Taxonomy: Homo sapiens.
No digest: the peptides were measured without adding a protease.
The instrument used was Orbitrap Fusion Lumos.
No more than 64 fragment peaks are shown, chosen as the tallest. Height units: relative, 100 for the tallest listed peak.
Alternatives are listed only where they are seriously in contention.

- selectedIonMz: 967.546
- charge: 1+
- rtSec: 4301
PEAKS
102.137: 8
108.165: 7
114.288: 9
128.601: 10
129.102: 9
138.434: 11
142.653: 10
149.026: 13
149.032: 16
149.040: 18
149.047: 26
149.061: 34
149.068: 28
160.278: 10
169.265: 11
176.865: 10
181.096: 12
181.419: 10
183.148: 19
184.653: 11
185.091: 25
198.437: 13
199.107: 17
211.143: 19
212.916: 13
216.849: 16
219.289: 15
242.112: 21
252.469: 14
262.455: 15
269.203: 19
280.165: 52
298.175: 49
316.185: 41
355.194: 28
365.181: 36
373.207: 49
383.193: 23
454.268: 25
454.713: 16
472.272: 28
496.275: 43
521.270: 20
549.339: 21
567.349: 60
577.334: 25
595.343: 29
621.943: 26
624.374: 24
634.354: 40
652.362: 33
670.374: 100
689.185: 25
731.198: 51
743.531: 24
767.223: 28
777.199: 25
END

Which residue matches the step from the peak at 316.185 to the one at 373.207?
Spacing 57.022 -> glycine (G), residue mass 57.021.

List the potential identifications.
  LPSPTVGPSL [high, 99%]

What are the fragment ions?
316.185  y3
373.207  y4
472.272  y5
670.374  y7
211.143  b2
298.175  b3
496.275  b5
595.343  b6
652.362  b7
355.194  y4-H2O
454.268  y5-H2O
577.334  b6-H2O
634.354  b7-H2O
183.148  a2
567.349  a6
242.112  internal-GPS
383.193  internal-PSPT

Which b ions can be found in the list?
b2, b3, b5, b6 and b7.

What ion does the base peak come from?
The ion at m/z 670.374 is y7, corresponding to the last 7 residues (PTVGPSL), charge 1+.